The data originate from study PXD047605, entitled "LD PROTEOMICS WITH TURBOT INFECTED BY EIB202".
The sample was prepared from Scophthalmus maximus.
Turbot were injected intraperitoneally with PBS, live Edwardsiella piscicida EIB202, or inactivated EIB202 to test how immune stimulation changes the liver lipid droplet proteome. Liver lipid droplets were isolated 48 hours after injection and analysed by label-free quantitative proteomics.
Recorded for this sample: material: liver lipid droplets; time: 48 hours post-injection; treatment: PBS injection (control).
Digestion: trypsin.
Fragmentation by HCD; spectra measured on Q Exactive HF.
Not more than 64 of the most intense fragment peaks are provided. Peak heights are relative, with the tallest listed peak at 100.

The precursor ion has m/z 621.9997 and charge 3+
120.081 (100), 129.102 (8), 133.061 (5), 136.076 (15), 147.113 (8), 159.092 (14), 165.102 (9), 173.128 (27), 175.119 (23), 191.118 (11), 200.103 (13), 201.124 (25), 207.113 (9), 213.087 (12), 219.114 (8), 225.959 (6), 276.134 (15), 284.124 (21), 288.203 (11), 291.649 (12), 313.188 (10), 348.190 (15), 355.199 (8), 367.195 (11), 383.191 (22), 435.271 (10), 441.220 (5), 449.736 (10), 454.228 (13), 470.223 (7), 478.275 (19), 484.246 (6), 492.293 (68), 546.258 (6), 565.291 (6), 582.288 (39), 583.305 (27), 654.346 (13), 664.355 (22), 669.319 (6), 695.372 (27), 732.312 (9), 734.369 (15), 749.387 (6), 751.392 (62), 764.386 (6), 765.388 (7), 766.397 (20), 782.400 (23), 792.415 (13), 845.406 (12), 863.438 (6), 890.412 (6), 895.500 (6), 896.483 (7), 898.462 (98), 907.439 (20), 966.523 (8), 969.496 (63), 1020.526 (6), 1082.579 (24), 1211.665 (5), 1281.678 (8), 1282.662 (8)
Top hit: LSPDAVAQLAFQMGFLR - very strong
Modifications: none; Monoisotopic mass: 1862.9713 Da; Mass error: +3.2 ppm; Intensity explained: 71%; Backbone bonds with an ion: 12 of 16; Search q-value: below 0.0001; Order taken from the database: L1-S2, P3-A5, Q12-M13
Labelled peaks:
120.081: F immonium
173.128: a2
175.119: y1
191.118: AF-CO internal
200.103: AQ internal
201.124: b2
213.087: PD internal
219.114: AF internal
276.134: FQ internal
284.124: PDA internal
288.203: y2
313.188: AQL internal
383.191: PDAV internal
435.271: y3
441.220: y7-NH3++
449.736: y7++
454.228: PDAVA internal
484.246: b5
492.293: y4
565.291: b6-H2O
582.288: PDAVAQ internal
583.305: b6
654.346: b7
734.369: y6-NH3
751.392: y6
764.386: b8-H2O
765.388: b8-NH3
782.400: b8
895.500: b9
898.462: y7
966.523: b10
969.496: y8
1082.579: y9
1281.678: y11